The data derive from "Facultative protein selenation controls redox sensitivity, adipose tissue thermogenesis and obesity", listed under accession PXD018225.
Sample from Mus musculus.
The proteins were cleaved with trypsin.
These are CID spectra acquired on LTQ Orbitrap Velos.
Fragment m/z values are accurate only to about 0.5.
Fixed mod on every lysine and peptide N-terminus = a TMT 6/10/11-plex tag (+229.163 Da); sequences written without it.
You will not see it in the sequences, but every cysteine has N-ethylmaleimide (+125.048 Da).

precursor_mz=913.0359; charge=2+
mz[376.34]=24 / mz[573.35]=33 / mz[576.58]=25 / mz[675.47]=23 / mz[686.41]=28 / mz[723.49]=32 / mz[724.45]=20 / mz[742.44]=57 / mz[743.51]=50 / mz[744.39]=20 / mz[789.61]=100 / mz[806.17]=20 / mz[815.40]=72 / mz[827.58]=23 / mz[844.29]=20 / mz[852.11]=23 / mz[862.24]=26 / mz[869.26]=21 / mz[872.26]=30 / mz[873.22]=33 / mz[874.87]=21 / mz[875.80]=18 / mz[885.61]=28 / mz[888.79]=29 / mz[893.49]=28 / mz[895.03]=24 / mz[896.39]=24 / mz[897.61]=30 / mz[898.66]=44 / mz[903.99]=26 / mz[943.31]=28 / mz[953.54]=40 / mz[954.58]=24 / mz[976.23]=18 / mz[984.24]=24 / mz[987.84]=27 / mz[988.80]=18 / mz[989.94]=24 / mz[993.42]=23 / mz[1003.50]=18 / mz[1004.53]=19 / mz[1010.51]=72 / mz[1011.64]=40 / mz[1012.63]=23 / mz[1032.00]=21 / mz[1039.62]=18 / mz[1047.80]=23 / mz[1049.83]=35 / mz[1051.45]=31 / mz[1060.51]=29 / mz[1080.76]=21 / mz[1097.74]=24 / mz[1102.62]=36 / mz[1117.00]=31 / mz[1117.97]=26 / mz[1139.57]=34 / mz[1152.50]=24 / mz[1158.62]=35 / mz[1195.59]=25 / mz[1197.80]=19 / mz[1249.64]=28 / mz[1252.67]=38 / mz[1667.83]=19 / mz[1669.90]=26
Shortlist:
  ETLLEGMVFSLK (99%)
Bond coverage: 8 of 11
Neutral mass: 1824.057 Da
What each peak is:
y1 376.34
y4 723.49
y6 953.54
y7 1010.51
y8 1139.57
y9 1252.67
b3 573.35
b4 686.41
b5 815.40
b7 1003.50
b8 1102.62
b9 1249.64
prec-H2O++ 903.99
y6 isotope 954.58
y7 isotope 1011.64